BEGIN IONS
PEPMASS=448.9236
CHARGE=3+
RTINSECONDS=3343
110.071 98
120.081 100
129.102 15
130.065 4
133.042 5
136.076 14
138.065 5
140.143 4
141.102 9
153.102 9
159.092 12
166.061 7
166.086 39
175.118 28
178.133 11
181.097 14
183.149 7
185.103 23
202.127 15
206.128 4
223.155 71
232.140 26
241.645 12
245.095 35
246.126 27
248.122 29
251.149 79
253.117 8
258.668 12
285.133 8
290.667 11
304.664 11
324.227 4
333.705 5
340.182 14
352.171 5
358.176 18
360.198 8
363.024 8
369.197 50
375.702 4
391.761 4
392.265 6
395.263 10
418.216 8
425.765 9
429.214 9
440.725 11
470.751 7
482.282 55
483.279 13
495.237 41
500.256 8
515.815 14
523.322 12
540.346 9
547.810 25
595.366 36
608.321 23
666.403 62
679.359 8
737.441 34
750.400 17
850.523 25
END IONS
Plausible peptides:
* HLPM(+15.99)IAALLHGR (confidence 0.99)
Elemental formula: C60H101N19O14S
Calculated mass: 1343.7496 Da
Mass error: -0.5 ppm
Backbone bonds with an ion: 9 of 11
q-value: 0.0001
Source protein: Integrator complex subunit 1 (Ints1, Q6P4S8)
Protein positions: 1885-1896
Taxon: Mus musculus
Residues the ladder does not order: H1-L2, P3-M4
Ion assignments:
110.071	immonium H
251.149	b2
223.155	a2
666.403	y6
482.282	y4
369.197	y3
495.237	b4
595.366	y5
245.095	int. PM(+15.99)
737.441	y7
248.122	b4++
175.118	y1
232.140	y2
547.810	y10++
850.523	y8
185.103	y3++
608.321	b5
358.176	int. LPM(+15.99)
750.400	b7
340.182	b6++
241.645	y4++
304.664	b5++
429.214	int. PM(+15.99)IA
425.765	y8++
679.359	b6
500.256	int. PM(+15.99)IAA
352.171	y3-NH3
333.705	y6++
375.702	b7++

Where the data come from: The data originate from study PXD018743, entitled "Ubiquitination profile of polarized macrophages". The sample analysed here came from Mus musculus. Recorded for this sample: material: macrophages; treatment: interleukin-4; extract: K-ε-GG ubiquitin remnant peptide enrichment. Proteolysis was carried out with trypsin. MS2 spectra: HCD, acquired on Q Exactive.